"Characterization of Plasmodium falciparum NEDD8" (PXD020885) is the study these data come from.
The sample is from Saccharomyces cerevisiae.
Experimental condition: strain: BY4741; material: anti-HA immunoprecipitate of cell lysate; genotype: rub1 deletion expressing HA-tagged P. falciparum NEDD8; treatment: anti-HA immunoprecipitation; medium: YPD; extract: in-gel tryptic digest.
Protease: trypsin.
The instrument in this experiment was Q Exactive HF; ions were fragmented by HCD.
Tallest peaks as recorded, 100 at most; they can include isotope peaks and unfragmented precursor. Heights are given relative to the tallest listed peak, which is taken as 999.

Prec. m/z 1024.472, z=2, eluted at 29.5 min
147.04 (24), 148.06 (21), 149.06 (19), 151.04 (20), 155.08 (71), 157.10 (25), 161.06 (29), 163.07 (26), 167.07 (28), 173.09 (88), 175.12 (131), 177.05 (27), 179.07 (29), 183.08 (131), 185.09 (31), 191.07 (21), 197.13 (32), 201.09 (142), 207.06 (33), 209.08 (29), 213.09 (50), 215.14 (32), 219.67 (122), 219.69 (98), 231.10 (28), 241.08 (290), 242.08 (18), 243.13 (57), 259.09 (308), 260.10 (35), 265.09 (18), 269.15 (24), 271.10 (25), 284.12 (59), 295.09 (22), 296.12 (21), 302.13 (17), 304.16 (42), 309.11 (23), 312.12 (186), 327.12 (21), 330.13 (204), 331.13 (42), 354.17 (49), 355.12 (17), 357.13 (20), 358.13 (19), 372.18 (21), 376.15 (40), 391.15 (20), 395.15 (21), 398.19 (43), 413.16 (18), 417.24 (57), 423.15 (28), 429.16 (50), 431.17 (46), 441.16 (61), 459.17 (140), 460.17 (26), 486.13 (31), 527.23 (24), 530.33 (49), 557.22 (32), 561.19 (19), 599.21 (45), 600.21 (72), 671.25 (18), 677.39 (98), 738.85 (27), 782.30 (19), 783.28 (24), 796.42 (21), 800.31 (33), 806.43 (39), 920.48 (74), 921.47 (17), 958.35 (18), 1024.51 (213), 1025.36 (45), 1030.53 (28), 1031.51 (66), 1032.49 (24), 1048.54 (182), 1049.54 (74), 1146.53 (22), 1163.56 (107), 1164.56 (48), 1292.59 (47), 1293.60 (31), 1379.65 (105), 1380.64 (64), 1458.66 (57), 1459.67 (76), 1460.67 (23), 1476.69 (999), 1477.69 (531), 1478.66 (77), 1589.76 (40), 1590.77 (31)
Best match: EAEEIPSEDQNEFLLER
Match probability: 99%
Also possible: none found
Modified residues: none
Molecular formula: C87H134N22O35
Calculated monoisotopic mass: 2046.9382 Da
Matched intensity: 72%
Backbone bonds with an ion: 15 of 16
Protein's organism: Saccharomyces cerevisiae
Precursor neutral mass: 2046.929 Da
Order taken from the database: E1-A2
Annotation:
* 157.10 = internal PS-CO
* 173.09 = a2
* 175.12 = y1
* 183.08 = b2-H2O
* 185.09 = internal PS
* 201.09 = b2
* 215.14 = internal EI-CO
* 231.10 = internal EE-CO
* 241.08 = internal EE-H2O
* 242.08 = internal EE-H2O M+1
* 243.13 = internal EI
* 259.09 = internal EE
* 260.10 = internal EE M+1
* 302.13 = a3
* 304.16 = y2
* 312.12 = b3-H2O
* 330.13 = b3
* 331.13 = b3 M+1
* 358.13 = internal DQN
* 417.24 = y3
* 429.16 = internal PSED
* 431.17 = a4
* 441.16 = b4-H2O
* 459.17 = b4
* 460.17 = b4 M+1
* 530.33 = y4
* 557.22 = internal PSEDQ
* 671.25 = internal PSEDQN
* 677.39 = y5
* 738.85 = y12^2+
* 806.43 = y6
* 920.48 = y7
* 1030.53 = y8-H2O
* 1031.51 = y8-NH3
* 1048.54 = y8
* 1049.54 = y8 M+1
* 1146.53 = y9-NH3
* 1163.56 = y9
* 1164.56 = y9 M+1
* 1292.59 = y10
* 1379.65 = y11
* 1458.66 = y12-H2O
* 1459.67 = y12-NH3
* 1460.67 = y12-NH3 M+1
* 1476.69 = y12
* 1477.69 = y12 M+1
* 1589.76 = y13
* 1590.77 = y13 M+1